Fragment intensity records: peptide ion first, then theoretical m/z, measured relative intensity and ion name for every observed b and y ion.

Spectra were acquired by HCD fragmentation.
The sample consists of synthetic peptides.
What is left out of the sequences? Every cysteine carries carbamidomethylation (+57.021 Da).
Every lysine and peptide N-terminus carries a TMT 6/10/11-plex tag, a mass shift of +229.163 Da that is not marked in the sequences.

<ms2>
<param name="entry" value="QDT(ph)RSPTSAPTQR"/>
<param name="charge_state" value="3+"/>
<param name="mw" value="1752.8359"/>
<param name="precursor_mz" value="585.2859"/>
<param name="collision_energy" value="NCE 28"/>
<mzs>175.119 405.689 429.227 449.205 473.256 501.278 548.255 550.794 572.315 627.290 641.301 659.347 760.395 790.369 857.448 944.480</mzs>
<intensities>14 21 10 19 100 13 6 54 7 11 19 10 6 5 25 16</intensities>
<assignment>"y1" "b4^2" "y8^2" "b5^2" "b2" "y4" "b7^2" "y10^2" "y5" "b9^2" "y11^2" "y6" "y7" "b12^2" "y8" "y9"</assignment>
</ms2>

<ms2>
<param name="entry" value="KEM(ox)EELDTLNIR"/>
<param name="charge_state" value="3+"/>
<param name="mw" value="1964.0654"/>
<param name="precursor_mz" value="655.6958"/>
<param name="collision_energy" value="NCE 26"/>
<mzs>175.119 358.739 561.299 616.378 675.355 839.442 895.984</mzs>
<intensities>29 14 14 57 100 29 14</intensities>
<assignment>"y1" "b2^2" "b5^2" "y5" "b7^2" "b10^2" "b11^2"</assignment>
</ms2>

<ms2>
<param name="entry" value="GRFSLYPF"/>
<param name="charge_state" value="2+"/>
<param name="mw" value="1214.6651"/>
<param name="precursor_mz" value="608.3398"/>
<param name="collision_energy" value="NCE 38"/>
<mzs>166.086 263.139 339.200 395.742 426.202 443.293 477.274 525.800 677.393 790.477 953.541</mzs>
<intensities>1 100 13 16 5 3 28 10 5 16 16</intensities>
<assignment>"y1" "y2" "b4^2" "b5^2" "y3" "b2" "b6^2" "b7^2" "b4" "b5" "b6"</assignment>
</ms2>

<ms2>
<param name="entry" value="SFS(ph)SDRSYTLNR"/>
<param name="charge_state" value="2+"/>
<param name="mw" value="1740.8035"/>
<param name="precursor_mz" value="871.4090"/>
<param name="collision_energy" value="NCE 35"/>
<mzs>175.119 317.202 402.246 455.249 464.271 503.294 556.278 666.357 753.389 909.490</mzs>
<intensities>100 56 11 30 36 13 10 11 64 38</intensities>
<assignment>"y1" "b1" "y3" "y7^2" "b2" "y4" "y9^2" "y5" "y6" "y7"</assignment>
</ms2>

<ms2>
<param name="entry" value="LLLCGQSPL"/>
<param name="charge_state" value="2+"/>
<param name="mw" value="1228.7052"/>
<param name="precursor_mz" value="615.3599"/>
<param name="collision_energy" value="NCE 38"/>
<mzs>132.102 229.155 316.187 343.254 456.338 569.422 729.453 786.474 914.533 1001.565</mzs>
<intensities>2 100 10 20 38 39 17 12 19 8</intensities>
<assignment>"y1" "y2" "y3" "b1" "b2" "b3" "b4" "b5" "b6" "b7"</assignment>
</ms2>

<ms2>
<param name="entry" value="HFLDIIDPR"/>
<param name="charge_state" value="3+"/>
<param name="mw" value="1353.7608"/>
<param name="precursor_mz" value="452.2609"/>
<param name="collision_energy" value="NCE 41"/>
<mzs>175.119 184.118 257.652 272.172 314.194 367.229 371.708 514.298 627.382 742.409</mzs>
<intensities>35 4 4 100 1 54 12 22 4 24</intensities>
<assignment>"y1" "b1^2" "b2^2" "y2" "b3^2" "b1" "b4^2" "b2" "b3" "b4"</assignment>
</ms2>

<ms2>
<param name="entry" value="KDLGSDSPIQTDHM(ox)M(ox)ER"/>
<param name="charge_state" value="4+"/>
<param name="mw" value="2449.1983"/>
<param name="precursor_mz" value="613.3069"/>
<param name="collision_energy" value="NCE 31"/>
<mzs>175.119 351.731 368.149 408.273 425.663 476.187 537.813 540.216 581.329 598.232 618.332 629.856 667.344 686.398 735.291 750.427 759.370 800.951 850.318 858.464 951.366 1079.424</mzs>
<intensities>8 18 10 5 2 5 25 2 100 2 5 8 2 43 5 10 2 2 5 15 12 8</intensities>
<assignment>"y1" "b2^2" "y5^2" "b3^2" "y6^2" "y7^2" "b6^2" "y8^2" "b7^2" "y4" "b13^3" "b8^2" "b14^3" "b9^2" "y5" "b10^2" "b16^3" "b11^2" "y6" "b12^2" "y7" "y8"</assignment>
</ms2>

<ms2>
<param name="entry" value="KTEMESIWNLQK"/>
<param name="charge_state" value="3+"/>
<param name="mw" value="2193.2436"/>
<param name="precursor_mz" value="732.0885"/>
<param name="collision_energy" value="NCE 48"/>
<mzs>294.218 344.742 376.276 409.263 474.783 504.334 539.304 582.820 587.428 617.418 639.362 688.476 731.461 817.518 917.541 948.559 1077.601 1164.633</mzs>
<intensities>8 11 71 100 37 41 81 39 24 18 3 7 13 17 5 7 15 6</intensities>
<assignment>"b1^2" "b2^2" "y1" "b3^2" "b4^2" "y2" "b5^2" "b6^2" "b1" "y3" "b7^2" "b2" "y4" "b3" "y5" "b4" "b5" "b6"</assignment>
</ms2>

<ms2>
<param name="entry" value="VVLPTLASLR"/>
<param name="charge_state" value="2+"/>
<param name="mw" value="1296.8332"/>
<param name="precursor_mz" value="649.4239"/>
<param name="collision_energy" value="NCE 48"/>
<mzs>175.119 288.203 329.239 375.235 428.307 446.272 541.391 559.356 638.444 660.404 739.492 757.457 852.576 870.541 923.613 969.609</mzs>
<intensities>70 10 100 7 73 6 53 5 2 2 17 15 3 6 1 8</intensities>
<assignment>"y1" "y2" "b1" "y3" "b2" "y4" "b3" "y5" "b4" "y6" "b5" "y7" "b6" "y8" "b7" "y9"</assignment>
</ms2>

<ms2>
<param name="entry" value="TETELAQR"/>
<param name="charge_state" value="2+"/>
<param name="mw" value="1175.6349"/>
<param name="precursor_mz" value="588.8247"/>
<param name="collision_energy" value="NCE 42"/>
<mzs>175.119 331.218 374.215 460.260 487.299 561.308 690.351 717.389 803.435 846.432 874.472</mzs>
<intensities>82 14 9 18 28 21 100 19 49 8 20</intensities>
<assignment>"y1" "b1" "y3" "b2" "y4" "b3" "b4" "y6" "b5" "y7" "b6"</assignment>
</ms2>

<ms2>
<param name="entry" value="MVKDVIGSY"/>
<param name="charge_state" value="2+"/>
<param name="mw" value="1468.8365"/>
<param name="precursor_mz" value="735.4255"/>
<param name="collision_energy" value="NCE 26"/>
<mzs>182.081 269.113 361.211 439.219 460.279 466.786 516.320 538.287 572.862 601.373 644.889 817.537 932.564 1010.572 1031.632 1109.640 1144.716 1201.738</mzs>
<intensities>4 4 9 3 7 96 51 4 100 39 59 2 6 5 7 10 5 4</intensities>
<assignment>"y1" "y2" "b1" "y4" "b2" "b4^2" "b5^2" "y5" "b6^2" "b7^2" "b8^2" "b3" "b4" "y7" "b5" "y8" "b6" "b7"</assignment>
</ms2>

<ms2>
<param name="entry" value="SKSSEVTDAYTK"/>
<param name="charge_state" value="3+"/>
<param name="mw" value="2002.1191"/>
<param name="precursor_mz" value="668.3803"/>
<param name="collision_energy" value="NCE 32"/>
<mzs>317.202 337.734 376.276 381.250 424.766 477.323 489.287 538.821 589.345 640.387 646.859 682.377 711.424 763.909 814.433 826.451 843.969 927.498 977.567 1026.567 1076.635 1155.609 1292.710 1329.674 1363.747</mzs>
<intensities>1 3 14 2 5 29 40 32 22 26 100 48 39 18 7 15 3 18 4 7 3 1 2 1 2</intensities>
<assignment>"b1" "b2^2" "y1" "b3^2" "b4^2" "y2" "b5^2" "b6^2" "b7^2" "y3" "b8^2" "b9^2" "y4" "b10^2" "b11^2" "y5" "y11^2" "y6" "b5" "y7" "b6" "y8" "b8" "y10" "b9"</assignment>
</ms2>